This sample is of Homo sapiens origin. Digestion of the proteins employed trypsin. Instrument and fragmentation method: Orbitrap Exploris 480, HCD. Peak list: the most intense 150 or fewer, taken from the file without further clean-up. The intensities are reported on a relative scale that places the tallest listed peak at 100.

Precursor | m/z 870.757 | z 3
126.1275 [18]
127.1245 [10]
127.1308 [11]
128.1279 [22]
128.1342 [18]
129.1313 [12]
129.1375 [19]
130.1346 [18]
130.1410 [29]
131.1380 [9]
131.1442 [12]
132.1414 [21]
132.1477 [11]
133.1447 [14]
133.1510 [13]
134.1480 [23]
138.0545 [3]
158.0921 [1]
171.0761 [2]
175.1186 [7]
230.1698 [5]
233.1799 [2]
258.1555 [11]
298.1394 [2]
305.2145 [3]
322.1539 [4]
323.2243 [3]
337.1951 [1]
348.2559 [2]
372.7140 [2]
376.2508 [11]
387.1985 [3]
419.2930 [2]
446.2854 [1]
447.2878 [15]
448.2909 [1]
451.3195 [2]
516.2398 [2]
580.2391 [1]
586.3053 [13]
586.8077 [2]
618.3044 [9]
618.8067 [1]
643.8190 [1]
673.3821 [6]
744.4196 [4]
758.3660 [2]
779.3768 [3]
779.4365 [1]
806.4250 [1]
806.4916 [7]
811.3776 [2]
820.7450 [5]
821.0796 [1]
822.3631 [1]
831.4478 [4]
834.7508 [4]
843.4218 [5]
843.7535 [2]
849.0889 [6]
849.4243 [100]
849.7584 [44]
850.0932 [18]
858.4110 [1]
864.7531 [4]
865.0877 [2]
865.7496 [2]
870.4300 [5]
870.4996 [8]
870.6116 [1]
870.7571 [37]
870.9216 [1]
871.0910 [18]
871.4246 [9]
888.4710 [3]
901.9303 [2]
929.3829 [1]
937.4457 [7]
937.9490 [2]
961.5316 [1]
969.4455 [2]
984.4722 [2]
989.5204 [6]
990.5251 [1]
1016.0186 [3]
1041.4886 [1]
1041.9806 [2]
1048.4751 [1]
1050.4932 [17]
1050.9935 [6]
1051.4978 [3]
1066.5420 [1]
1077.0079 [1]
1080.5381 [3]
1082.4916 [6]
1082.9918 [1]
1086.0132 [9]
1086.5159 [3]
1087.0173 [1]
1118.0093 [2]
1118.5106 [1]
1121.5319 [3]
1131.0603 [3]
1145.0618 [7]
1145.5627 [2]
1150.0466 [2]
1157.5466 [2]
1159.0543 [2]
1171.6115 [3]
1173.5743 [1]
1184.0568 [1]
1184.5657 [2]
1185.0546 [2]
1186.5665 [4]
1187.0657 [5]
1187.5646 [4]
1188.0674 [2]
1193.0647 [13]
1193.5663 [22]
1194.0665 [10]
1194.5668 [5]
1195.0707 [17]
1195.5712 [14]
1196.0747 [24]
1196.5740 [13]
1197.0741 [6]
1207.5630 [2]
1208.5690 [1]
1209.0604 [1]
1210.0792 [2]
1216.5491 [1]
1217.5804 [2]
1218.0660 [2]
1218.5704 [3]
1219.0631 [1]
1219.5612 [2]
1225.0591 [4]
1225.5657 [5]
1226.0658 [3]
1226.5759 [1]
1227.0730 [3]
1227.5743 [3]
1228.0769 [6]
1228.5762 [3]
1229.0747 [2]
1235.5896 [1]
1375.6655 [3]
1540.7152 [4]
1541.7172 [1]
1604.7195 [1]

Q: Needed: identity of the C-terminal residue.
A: That is arginine (R).

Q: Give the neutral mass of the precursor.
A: 2609.249 Da, the result of (m/z minus 1.00728) times 3.

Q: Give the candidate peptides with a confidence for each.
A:
- (+304.21)-AAPEASGTPSSDAVSRLEEEM(+15.99)R, 99%

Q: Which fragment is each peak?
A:
y1 175.1186
y2 322.1539
y4 580.2391
y6 822.3631
y10++ 618.3044
y14++ 811.3776
y18++ 969.4455
y20++ 1082.4916
y21++ 1118.0093
b1 376.2508
b2 447.2878
b4 673.3821
b5 744.4196
b6 831.4478
b7 888.4710
b8 989.5204
b12 1375.6655
b18++ 1016.0186
b19++ 1080.5381
b20++ 1145.0618
y1-NH3 158.0921
y2-CH4SO 258.1555
y3-CH4SO 387.1985
y4-CH4SO 516.2398
y6-CH4SO 758.3660
y8-NH3 1048.4751
y10-CH4SO 1171.6115
y10-CH4SO++ 586.3053
y14-NH3 1604.7195
y14-CH4SO++ 779.3768
y18-CH4SO++ 937.4457
y20-CH4SO++ 1050.4932
y21-CH4SO++ 1086.0132
a1 348.2559
a2 419.2930
a8 961.5316
prec-CH4SO+++ 849.4243
prec-H2O+++ 864.7531
prec+++ 870.7571
int APE 298.1394
tag ion 305.2145
tag reporter 126.1275
tag reporter 127.1245
tag reporter 127.1308
tag reporter 128.1279
tag reporter 128.1342
tag reporter 129.1313
tag reporter 129.1375
tag reporter 130.1346
tag reporter 130.1410
tag reporter 131.1380
tag reporter 131.1442
tag reporter 132.1414
tag reporter 132.1477
tag reporter 133.1447
tag reporter 133.1510
tag reporter 134.1480
b2 iso1 448.2909
y10-CH4SO++ iso1 586.8077
y10++ iso1 618.8067
prec-CH4SO+++ iso1 849.7584
prec-CH4SO+++ iso2 850.0932
prec-H2O+++ iso1 865.0877
prec+++ iso1 871.0910
prec+++ iso2 871.4246
y18-CH4SO++ iso1 937.9490
b8 iso1 990.5251
y20-CH4SO++ iso1 1050.9935
y20-CH4SO++ iso2 1051.4978
y20++ iso1 1082.9918
y21-CH4SO++ iso1 1086.5159
y21-CH4SO++ iso2 1087.0173
y21++ iso1 1118.5106
b20++ iso1 1145.5627

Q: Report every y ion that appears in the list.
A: y1, y2, y4, y6, y10, y14, y18, y20 and y21.

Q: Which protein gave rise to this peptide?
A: Coronin-1A (CORO1A, P31146), residues 417 to 438.

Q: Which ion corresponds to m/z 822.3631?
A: The peak at m/z 822.3631 is the ion y6, which here means the last 6 residues (LEEEMR), charge 1+.

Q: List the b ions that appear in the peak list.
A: b1, b2, b4, b5, b6, b7, b8, b12, b18, b19 and b20.